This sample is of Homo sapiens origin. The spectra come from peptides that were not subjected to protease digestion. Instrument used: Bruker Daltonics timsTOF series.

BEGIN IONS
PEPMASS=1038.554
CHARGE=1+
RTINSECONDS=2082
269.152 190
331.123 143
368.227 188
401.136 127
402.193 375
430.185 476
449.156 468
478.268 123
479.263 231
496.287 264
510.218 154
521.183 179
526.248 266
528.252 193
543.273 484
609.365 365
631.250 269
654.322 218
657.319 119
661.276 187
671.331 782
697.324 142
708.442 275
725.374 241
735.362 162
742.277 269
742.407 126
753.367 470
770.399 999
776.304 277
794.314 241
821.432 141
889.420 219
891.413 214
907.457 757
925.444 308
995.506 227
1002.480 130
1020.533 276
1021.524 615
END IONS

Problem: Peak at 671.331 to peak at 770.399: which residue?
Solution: The gap is 99.068, which matches valine (V), residue mass 99.068.

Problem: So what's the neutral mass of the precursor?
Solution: 1037.547 Da, calculated as (m/z − 1.00728) × 1.

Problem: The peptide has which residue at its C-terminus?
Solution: L/I, leucine or isoleucine.

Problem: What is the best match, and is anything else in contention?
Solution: SENVLQVHL
Estimated probability: 99%

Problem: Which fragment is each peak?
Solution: 331.123 (b3), 368.227 (y3), 478.268 (y4-18), 479.263 (y4-17), 496.287 (y4), 526.248 (b5-17), 543.273 (b5), 609.365 (y5), 671.331 (b6), 708.442 (y6), 742.407 (a7), 753.367 (b7-17), 770.399 (b7), 907.457 (b8), 1020.533 (prec-18), 1021.524 (prec-17)